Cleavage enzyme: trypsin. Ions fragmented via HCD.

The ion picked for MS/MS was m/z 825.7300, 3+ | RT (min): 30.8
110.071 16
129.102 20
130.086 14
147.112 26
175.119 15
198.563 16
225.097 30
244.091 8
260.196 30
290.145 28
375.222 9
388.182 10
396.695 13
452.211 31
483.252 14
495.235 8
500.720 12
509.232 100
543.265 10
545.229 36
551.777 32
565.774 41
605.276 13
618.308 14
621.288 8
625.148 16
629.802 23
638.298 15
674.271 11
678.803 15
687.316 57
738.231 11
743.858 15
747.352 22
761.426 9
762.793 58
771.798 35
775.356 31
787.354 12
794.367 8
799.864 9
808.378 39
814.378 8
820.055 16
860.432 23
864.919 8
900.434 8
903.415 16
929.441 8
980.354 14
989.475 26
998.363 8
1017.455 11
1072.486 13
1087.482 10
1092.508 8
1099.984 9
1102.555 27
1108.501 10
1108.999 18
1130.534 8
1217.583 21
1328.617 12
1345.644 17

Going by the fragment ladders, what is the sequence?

The precursor m/z of 825.7300 at charge 3+ translates to a neutral mass of 2474.168 Da.

y series, C-terminal residue first, counted from water plus a proton (19.018):
y1 147.112: +128.094 = K
y2 260.196: +113.084 = L/I
y3 375.222: +115.026 = D
y5 618.308: +243.086 = a gap that fits D + Q, or E + N, or G + W (order open)
y6 747.352: +129.044 = E
y7 860.432: +113.080 = L/I
y8 989.475: +129.043 = E
y9 1102.555: +113.080 = L/I
y10 1217.583: +115.028 = D
y11 1345.644: +128.061 = Q
End of the y ladder to MH+: 1129.53 = a gap of unknown composition

From a start of one proton (1.007), the b ions read from the N-terminal end:
b2 225.097: +224.090 = a gap that fits H + S (order open)
b? 638.298: +413.201 = a gap of unknown composition
b? 775.356: +137.058 = H
b? 903.415: +128.059 = Q
b? 1017.455: +114.040 = N
b? 1130.534: +113.079 = L/I

So far the sequence reads {224.090}{413.201}HQNLQDLELE{243.086}DLK, with masses in place of the unread parts. L stands for leucine or isoleucine, which have the same mass.

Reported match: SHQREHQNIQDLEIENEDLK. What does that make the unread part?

224.090 Da is SH, whose residues add up to 224.091.
413.201 Da is QRE, whose residues add up to 413.202.
243.086 Da is NE, whose residues add up to 243.086.
Total: 2474.179 Da calculated, 2474.168 Da from the precursor.

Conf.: high
Assignments: 110.07 [imm(H)], 129.10 [y1-H2O+], 130.09 [y1-NH3+], 147.11 [y1+], 225.10 [b2+], 244.09 [internal QD], 260.20 [y2+], 375.22 [y3+], 388.18 [b6++], 452.21 [b7++], 500.72 [b8-NH3++], 509.23 [b8++], 543.27 [y9-NH3++], 551.78 [y9++], 565.77 [b9++], 618.31 [y5+], 621.29 [b10-NH3++], 629.80 [b10++], 638.30 [b5+], 678.80 [b11-NH3++], 687.32 [b11++], 743.86 [b12++], 747.35 [y6+], 775.36 [b6+], 799.86 [b13-NH3++], 808.38 [b13++], 820.06 [precursor-NH3+++], 860.43 [y7+], 864.92 [b14++], 903.42 [b7+], 929.44 [b15++], 989.48 [y8+], 1017.46 [b8+], 1099.98 [b18-NH3++], 1102.56 [y9+], 1108.50 [b18++], 1109.00 [b18++ M+1], 1130.53 [b9+], 1217.58 [y10+], 1328.62 [y11-NH3+], 1345.64 [y11+]